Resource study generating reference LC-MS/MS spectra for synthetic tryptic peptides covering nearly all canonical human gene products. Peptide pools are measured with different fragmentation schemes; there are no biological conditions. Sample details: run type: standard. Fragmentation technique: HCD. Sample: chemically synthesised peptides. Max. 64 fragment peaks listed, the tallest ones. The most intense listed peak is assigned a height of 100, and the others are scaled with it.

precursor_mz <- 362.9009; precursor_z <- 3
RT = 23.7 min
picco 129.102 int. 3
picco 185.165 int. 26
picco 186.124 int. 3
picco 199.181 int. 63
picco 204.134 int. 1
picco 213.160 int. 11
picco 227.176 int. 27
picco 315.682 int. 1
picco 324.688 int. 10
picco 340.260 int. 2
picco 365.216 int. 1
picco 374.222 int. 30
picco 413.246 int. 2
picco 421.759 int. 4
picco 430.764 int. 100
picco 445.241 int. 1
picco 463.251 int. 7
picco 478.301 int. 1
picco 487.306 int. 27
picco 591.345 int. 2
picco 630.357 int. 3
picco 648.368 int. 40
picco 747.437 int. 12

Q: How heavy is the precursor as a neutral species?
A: 1085.681 Da. Working: subtract the proton mass 1.00728 from the m/z, then multiply by 3.

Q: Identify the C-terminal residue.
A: K, that is, lysine.

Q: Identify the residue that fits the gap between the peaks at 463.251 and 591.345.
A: It works out to 128.094, which fits lysine (K) (residue mass 128.095).

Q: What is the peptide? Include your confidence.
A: IILVGKTGTGK
Conf.: 99%
Next best: none found

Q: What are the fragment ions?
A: 129.102 = y1-H2O, 185.165 = int. LV-CO, 186.124 = y2-H2O, 199.181 = a2, 204.134 = y2, 213.160 = int. LV, 227.176 = b2, 315.682 = y7-H2O^2, 324.688 = y7^2, 340.260 = b3, 365.216 = y8-H2O^2, 374.222 = y8^2, 421.759 = y9-H2O^2, 430.764 = y9^2, 445.241 = y5-H2O, 463.251 = y5, 478.301 = y10-H2O^2, 487.306 = y10^2, 591.345 = y6, 630.357 = y7-H2O, 648.368 = y7, 747.437 = y8